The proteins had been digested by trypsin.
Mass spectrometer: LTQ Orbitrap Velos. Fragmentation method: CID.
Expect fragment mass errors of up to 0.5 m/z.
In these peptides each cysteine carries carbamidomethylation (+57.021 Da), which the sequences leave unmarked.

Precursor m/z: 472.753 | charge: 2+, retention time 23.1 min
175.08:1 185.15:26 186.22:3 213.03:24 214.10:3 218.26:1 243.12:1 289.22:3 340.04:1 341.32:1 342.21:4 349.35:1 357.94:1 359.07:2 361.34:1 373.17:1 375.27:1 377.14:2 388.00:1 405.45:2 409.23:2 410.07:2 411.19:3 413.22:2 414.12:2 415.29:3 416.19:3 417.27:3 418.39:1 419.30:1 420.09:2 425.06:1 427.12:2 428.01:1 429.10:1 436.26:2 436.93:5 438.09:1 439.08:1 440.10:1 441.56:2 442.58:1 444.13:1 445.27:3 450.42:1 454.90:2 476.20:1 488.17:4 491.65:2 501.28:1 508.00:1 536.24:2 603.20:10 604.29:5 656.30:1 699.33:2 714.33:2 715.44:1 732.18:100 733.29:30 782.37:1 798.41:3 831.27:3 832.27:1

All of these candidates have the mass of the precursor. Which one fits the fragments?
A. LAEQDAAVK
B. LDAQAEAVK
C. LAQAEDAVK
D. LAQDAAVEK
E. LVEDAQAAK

The answer is LVEDAQAAK, option E.

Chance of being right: 0.99
Labelled peaks: [(185.15, "a2"), (213.03, "b2"), (289.22, "y3"), (342.21, "b3"), (488.17, "y5"), (603.20, "y6"), (604.29, "y6 13C"), (699.33, "a7"), (714.33, "y7-H2O"), (732.18, "y7"), (733.29, "y7 13C"), (798.41, "b8"), (831.27, "y8"), (832.27, "y8 13C")]